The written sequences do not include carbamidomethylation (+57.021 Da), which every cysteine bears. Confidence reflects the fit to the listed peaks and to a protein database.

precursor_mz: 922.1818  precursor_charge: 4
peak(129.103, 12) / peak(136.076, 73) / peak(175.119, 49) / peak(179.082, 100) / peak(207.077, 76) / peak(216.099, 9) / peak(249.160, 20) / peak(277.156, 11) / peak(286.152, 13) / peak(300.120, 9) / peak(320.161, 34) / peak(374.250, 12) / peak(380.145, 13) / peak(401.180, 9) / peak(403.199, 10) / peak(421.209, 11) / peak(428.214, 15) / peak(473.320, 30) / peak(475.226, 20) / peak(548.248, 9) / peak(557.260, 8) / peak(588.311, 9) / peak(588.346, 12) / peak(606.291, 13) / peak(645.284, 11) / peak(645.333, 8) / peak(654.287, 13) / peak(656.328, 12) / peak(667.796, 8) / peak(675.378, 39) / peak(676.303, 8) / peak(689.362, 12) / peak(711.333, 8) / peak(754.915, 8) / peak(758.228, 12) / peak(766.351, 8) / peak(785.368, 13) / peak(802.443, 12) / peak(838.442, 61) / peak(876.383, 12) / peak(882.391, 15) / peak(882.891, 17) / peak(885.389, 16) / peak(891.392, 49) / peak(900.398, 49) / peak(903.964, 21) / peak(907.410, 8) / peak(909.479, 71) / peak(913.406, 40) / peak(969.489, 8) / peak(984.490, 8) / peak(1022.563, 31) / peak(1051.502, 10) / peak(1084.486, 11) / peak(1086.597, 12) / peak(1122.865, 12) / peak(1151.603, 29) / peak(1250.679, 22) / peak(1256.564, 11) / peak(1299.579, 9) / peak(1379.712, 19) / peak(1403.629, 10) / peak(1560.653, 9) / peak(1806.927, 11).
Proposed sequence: [Carbamyl]-YLTNAYSRDEFTNTCPSDKEVEIAYSDVAKR (confident, 99%)
Calculated monoisotopic mass: 3684.7002 Da; Precursor error: -0.6 ppm; Share of listed intensity explained: 63%; Bonds covered: 19 of 30; Protein: Chloride intracellular channel protein 4 (CLIC4, Q9Y696); Order not fixed by the main ion series: N4-A5, Y6-E10, T12-T14, P16-K19, A29-K30
Fragment ions:
ion	m/z
immonium Y	136.076
y1	175.119
a1	179.082
b1	207.077
internal TN	216.099
internal PSD	300.120
b2	320.161
y3	374.250
internal RDE	401.180
b3-H2O	403.199
b3	421.209
internal PSDK	428.214
y4	473.320
internal RDEF	548.248
internal PSDKE	557.260
y5	588.346
b5	606.291
y17(3+)	656.328
y6	675.378
y7	838.442
y16(2+)	903.964
y8	909.479
y9	1022.563
y29(3+)	1122.865
y10	1151.603
y11	1250.679
b10	1256.564
y12	1379.712
b11	1403.629
y16	1806.927

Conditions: Material from Homo sapiens was analysed. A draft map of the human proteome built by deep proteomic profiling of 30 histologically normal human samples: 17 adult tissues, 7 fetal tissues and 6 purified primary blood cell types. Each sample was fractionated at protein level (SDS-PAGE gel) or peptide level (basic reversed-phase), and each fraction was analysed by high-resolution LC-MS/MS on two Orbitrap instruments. Sample details: clinical group: histologically normal; time: fetal; material: heart; extract: basic reversed-phase peptide fractionation; method: basic reversed-phase fractionation, LTQ Orbitrap Elite; fraction: 17. The sample was digested using trypsin. Note that fragmentation was by HCD.